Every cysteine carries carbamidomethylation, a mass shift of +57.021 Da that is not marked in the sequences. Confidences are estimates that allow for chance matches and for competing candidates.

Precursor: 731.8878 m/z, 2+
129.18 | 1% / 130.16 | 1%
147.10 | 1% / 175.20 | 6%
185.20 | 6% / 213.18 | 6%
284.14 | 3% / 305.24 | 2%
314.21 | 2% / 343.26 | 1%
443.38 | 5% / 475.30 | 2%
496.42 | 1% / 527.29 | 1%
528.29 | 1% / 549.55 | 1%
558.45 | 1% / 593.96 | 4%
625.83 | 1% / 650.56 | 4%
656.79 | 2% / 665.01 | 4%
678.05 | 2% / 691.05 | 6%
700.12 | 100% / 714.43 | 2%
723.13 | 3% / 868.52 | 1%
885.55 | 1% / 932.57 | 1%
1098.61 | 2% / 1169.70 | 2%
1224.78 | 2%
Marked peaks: 175.20 y1 | 185.20 a2 | 213.18 b2 | 284.14 b3 | 475.30 y8(2+) | 723.13 precursor-18(2+)
Putative peptide: VLATEGTAEM[+15.9949]LRR
Estimated confidence: high
Not ruled out: nothing close
Elemental formula: C60H107N19O21S
Monoisotopic mass: 1461.7610 Da
Intensity explained: 14%
Bonds covered: 4 of 12
Measured neutral mass: 1461.761 Da
Order not fixed by the main ion series: V1-L2, T4-E5, G6-R12

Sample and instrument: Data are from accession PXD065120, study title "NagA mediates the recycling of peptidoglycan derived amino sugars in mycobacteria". The sample comes from Mycolicibacterium smegmatis. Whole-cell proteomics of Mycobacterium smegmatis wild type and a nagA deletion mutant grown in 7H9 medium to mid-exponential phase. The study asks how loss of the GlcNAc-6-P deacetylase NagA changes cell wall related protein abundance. The protease used was trypsin. Instrument: Orbitrap Fusion. Fragment m/z values are accurate only to about 0.5.